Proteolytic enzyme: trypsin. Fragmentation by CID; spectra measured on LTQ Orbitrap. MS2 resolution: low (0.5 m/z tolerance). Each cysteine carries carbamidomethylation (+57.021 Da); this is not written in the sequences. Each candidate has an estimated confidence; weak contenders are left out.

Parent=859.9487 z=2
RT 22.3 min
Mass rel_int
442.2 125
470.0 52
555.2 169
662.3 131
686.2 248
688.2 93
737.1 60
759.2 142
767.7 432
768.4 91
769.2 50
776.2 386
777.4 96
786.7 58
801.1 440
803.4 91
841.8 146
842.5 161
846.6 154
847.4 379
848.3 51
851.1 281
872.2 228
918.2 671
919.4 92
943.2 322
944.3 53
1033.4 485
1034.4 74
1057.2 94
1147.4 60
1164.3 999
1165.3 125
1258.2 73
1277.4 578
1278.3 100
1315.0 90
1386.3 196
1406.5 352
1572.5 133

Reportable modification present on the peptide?
No, none to report.

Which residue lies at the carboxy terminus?
K, lysine.

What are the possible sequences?
LAKEIMDAANNSGASVK
How sure: 99%

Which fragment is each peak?
662.3  y7
776.2  y8
847.4  y9
918.2  y10
1033.4  y11
1164.3  y12
1277.4  y13
1406.5  y14
767.7  y15++
803.4  y16++
442.2  b4
555.2  b5
686.2  b6
801.1  b7
872.2  b8
943.2  b9
1057.2  b10
1258.2  b12
1386.3  b14
737.1  b15++
1572.5  b16
786.7  b16++
1147.4  y12-NH3
848.3  y9 M+1
944.3  b9 M+1
1034.4  y11 M+1
1165.3  y12 M+1
1278.3  y13 M+1